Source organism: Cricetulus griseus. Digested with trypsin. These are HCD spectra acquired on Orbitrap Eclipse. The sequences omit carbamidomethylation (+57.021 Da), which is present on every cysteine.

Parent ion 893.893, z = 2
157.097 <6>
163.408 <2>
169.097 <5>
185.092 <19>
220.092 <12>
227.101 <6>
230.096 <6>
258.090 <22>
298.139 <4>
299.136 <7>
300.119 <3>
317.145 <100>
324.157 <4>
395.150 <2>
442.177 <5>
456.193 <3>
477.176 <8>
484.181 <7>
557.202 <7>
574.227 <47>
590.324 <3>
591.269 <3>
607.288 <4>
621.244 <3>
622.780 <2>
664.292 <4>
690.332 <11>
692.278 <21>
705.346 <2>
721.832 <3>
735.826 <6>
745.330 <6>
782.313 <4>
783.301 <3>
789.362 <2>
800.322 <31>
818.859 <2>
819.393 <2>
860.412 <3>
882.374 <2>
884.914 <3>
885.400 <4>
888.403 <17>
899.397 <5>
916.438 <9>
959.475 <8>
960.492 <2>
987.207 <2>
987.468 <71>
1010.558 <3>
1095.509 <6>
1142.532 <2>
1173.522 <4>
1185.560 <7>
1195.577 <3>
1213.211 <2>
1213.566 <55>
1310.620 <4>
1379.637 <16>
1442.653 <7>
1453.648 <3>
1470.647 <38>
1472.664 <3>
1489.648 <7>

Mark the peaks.
220.092: y(2) +SN; 317.145: y(3) +P; 477.176: y(4) +C; 574.227: y(5) +P; 800.322: y(7) +PE; 899.397: y(8) +V; 1095.509: y(10) +PV; 1489.648: y(13) +PCH; 745.330: y(13) 2+; 169.097: b(2) +AP; 298.139: b(3) +E; 692.278: b(6) +PCH; 888.403: b(8) +PV; 987.468: b(9) +V; 1213.566: b(11) +PE; 607.288: b(11) 2+; 1310.620: b(12) +P; 1470.647: b(13) +C; 735.826: b(13) 2+; 299.136: y(3)-H2O; 300.119: y(3)-NH3; 557.202: y(5)-NH3; 782.313: y(7)-H2O; 783.301: y(7)-NH3; 818.859: b(15)-H2O 2+; 860.412: a(8); 959.475: a(9); 1442.653: a(13); 157.097: PS-CO internal; 185.092: PS internal; 227.101: PE internal; 230.096: PC-CO internal; 258.090: PC internal; 324.157: PEP internal; 395.150: PCH internal; 442.177: PCPS internal; 591.269: PCHPV internal; 621.244: PEPCH internal

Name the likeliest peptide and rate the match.
APEPCHPVVPEPCPSN
How sure: high
Next best: none found

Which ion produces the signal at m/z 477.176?
m/z 477.176 is y(4): the last 4 residues (CPSN), charge 1+.

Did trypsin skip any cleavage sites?
None present.

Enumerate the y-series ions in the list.
y2, y3, y4, y5, y7, y8, y10 and y13.